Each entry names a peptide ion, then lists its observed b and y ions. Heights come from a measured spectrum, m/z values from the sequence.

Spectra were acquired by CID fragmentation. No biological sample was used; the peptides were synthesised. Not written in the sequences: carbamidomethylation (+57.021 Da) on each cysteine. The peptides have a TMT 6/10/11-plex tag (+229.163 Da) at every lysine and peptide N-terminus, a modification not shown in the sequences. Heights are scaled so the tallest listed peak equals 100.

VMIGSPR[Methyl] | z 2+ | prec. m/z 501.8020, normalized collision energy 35
1) 189.135,13 = y1
2) 286.187,8 = y2
3) 329.239,48 = b1
4) 373.219,4 = y3
5) 430.241,27 = y4
6) 460.279,47 = b2
7) 543.325,24 = y5
8) 573.363,37 = b3
9) 630.385,21 = b4
10) 674.365,100 = y6
11) 717.417,77 = b5
12) 814.469,11 = b6

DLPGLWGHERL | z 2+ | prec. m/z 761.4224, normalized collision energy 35
1) 288.203,9 = y2
2) 345.197,92 = b1
3) 417.246,3 = y3
4) 458.281,46 = b2
5) 484.259,1 = y8 2+
6) 532.785,4 = y9 2+
7) 553.303,9 = b8 2+
8) 554.305,6 = y4
9) 555.334,5 = b3
10) 589.327,6 = y10 2+
11) 611.326,14 = y5
12) 612.355,14 = b4
13) 617.825,17 = b9 2+
14) 695.875,66 = b10 2+
15) 725.440,20 = b5
16) 797.405,16 = y6
17) 910.489,5 = y7
18) 911.519,15 = b6
19) 967.511,9 = y8
20) 968.540,19 = b7
21) 1064.564,100 = y9
22) 1105.599,6 = b8
23) 1177.648,51 = y10
24) 1234.642,12 = b9

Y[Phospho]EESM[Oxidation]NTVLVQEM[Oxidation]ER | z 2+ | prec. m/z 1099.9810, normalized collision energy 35
1) 451.197,3 = y3
2) 473.200,5 = b1
3) 580.240,3 = y4
4) 602.242,7 = b2
5) 691.326,2 = y11 2+
6) 708.298,16 = y5
7) 731.285,12 = b3
8) 799.363,2 = y13 2+
9) 807.367,13 = y6
10) 818.317,4 = b4
11) 920.451,22 = y7
12) 965.352,5 = b5
13) 1019.519,100 = y8
14) 1079.395,6 = b6
15) 1120.567,3 = y9
16) 1180.443,2 = b7
17) 1234.610,5 = y10
18) 1279.511,3 = b8
19) 1381.645,1 = y11
20) 1392.596,11 = b9
21) 1468.677,4 = y12
22) 1491.664,15 = b10
23) 1597.720,3 = y13
24) 1619.723,3 = b11
25) 1726.762,1 = y14
26) 1748.765,3 = b12

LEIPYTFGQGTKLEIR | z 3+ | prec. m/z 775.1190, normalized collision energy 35
1) 288.203,12 = y2
2) 343.254,12 = b1
3) 417.246,3 = y3
4) 444.297,9 = y5 2+
5) 472.297,60 = b2
6) 494.821,2 = y6 2+
7) 523.332,5 = y7 2+
8) 530.330,5 = y4
9) 585.381,46 = b3
10) 587.361,6 = y8 2+
11) 615.872,15 = y9 2+
12) 682.434,2 = b4
13) 689.406,7 = y10 2+
14) 739.930,33 = y11 2+
15) 821.462,4 = y12 2+
16) 845.497,9 = b5
17) 869.988,100 = y13 2+
18) 887.588,3 = y5
19) 897.514,13 = b12 2+
20) 926.530,47 = y14 2+
21) 946.545,11 = b6
22) 954.056,12 = b13 2+
23) 988.635,2 = y6
24) 991.051,35 = y15 2+
25) 1018.577,68 = b14 2+
26) 1045.657,9 = y7
27) 1075.119,27 = b15 2+
28) 1093.613,6 = b7
29) 1150.635,4 = b8
30) 1173.715,12 = y8
31) 1230.737,5 = y9
32) 1278.693,2 = b9
33) 1377.805,3 = y10
34) 1478.853,2 = y11
35) 1738.969,5 = y13

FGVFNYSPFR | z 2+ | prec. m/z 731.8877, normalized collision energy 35
1) 322.187,3 = y2
2) 377.239,33 = b1
3) 419.240,16 = y3
4) 434.260,51 = b2
5) 506.272,31 = y4
6) 515.261,3 = y8 2+
7) 533.328,62 = b3
8) 669.336,21 = y5
9) 680.397,32 = b4
10) 783.378,30 = y6
11) 794.440,59 = b5
12) 930.447,89 = y7
13) 957.503,57 = b6
14) 1029.515,20 = y8
15) 1044.535,100 = b7
16) 1086.537,86 = y9
17) 1288.656,28 = b9

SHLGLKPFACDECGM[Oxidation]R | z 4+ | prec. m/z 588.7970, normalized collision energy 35
1) 175.119,1 = y1
2) 227.634,3 = b2 2+
3) 270.107,3 = y4 2+
4) 284.176,5 = b3 2+
5) 312.687,16 = b4 2+
6) 317.202,2 = b1
7) 322.154,1 = y2
8) 334.628,1 = y5 2+
9) 365.574,82 = b6 3+
10) 369.229,8 = b5 2+
11) 379.176,6 = y3
12) 392.142,3 = y6 2+
13) 397.925,6 = b7 3+
14) 446.948,29 = b8 3+
15) 454.261,36 = b2
16) 470.627,39 = b9 3+
17) 472.157,12 = y7 2+
18) 507.676,9 = y8 2+
19) 523.971,32 = b10 3+
20) 539.206,19 = y4
21) 547.858,100 = b6 2+
22) 562.313,48 = b11 3+
23) 567.345,15 = b3
24) 576.940,9 = y12 3+
25) 581.210,2 = y9 2+
26) 596.384,2 = b7 2+
27) 605.327,15 = b12 3+
28) 624.367,5 = b4
29) 629.736,53 = y10 2+
30) 633.642,19 = y14 3+
31) 658.671,13 = b13 3+
32) 668.249,14 = y5
33) 669.919,9 = b8 2+
34) 677.678,1 = b14 3+
35) 705.437,26 = b9 2+
36) 726.690,6 = b15 3+
37) 737.451,3 = b5
38) 783.276,17 = y6
39) 785.452,5 = b10 2+
40) 808.365,14 = y11 2+
41) 842.966,3 = b11 2+
42) 864.907,5 = y12 2+
43) 893.418,13 = y13 2+
44) 907.487,4 = b12 2+
45) 943.307,13 = y7
46) 949.960,4 = y14 2+
47) 1014.344,7 = y8
48) 1018.489,2 = y15 2+
49) 1258.465,14 = y10

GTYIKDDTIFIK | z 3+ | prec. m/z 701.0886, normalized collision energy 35
1) 287.192,1 = b1
2) 376.276,21 = y1
3) 388.239,2 = b2
4) 489.360,13 = y2
5) 511.326,6 = b5 2+
6) 551.303,4 = b3
7) 568.839,38 = b6 2+
8) 626.353,100 = b7 2+
9) 636.428,23 = y3
10) 664.387,4 = b4
11) 676.877,19 = b8 2+
12) 719.440,14 = y8 2+
13) 733.419,12 = b9 2+
14) 749.512,8 = y4
15) 775.982,5 = y9 2+
16) 806.953,24 = b10 2+
17) 850.560,52 = y5
18) 857.513,7 = y10 2+
19) 863.495,18 = b11 2+
20) 908.037,5 = y11 2+
21) 965.587,21 = y6
22) 1080.614,3 = y7
23) 1251.698,2 = b7

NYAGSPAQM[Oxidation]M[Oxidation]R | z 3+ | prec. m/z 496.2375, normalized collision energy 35
1) 175.119,2 = y1
2) 299.128,1 = y4 2+
3) 322.154,4 = y2
4) 344.213,11 = b1
5) 383.173,100 = y6 2+
6) 426.689,18 = y7 2+
7) 455.199,15 = y8 2+
8) 469.190,51 = y3
9) 507.276,39 = b2
10) 578.314,16 = b3
11) 597.248,13 = y4
12) 635.335,10 = b4
13) 668.285,12 = y5
14) 722.367,44 = b5
15) 765.338,58 = y6
16) 852.370,5 = y7
17) 909.392,9 = y8

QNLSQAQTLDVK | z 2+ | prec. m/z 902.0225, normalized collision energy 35
1) 358.229,11 = b1
2) 376.276,27 = y1
3) 472.272,19 = b2
4) 475.344,100 = y2
5) 585.356,19 = b3
6) 590.371,20 = y3
7) 672.388,15 = b4
8) 703.455,12 = y4
9) 800.446,26 = b5
10) 804.503,19 = y5
11) 871.484,23 = b6
12) 932.561,11 = y6
13) 999.542,20 = b7
14) 1003.599,22 = y7
15) 1100.590,12 = b8
16) 1131.657,10 = y8
17) 1213.674,12 = b9
18) 1218.689,30 = y9
19) 1328.701,95 = b10
20) 1331.773,8 = y10
21) 1427.769,20 = b11
22) 1445.816,17 = y11

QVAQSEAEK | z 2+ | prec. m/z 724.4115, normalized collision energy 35
1) 353.203,2 = y4 2+
2) 358.229,89 = b1
3) 376.276,81 = y1
4) 396.719,2 = y5 2+
5) 457.297,71 = b2
6) 496.267,6 = y7 2+
7) 505.318,18 = y2
8) 528.334,65 = b3
9) 576.355,73 = y3
10) 656.393,67 = b4
11) 705.398,46 = y4
12) 743.425,13 = b5
13) 792.430,61 = y5
14) 872.468,88 = b6
15) 920.489,36 = y6
16) 943.505,16 = b7
17) 991.526,68 = y7
18) 1072.547,63 = b8
19) 1090.594,100 = y8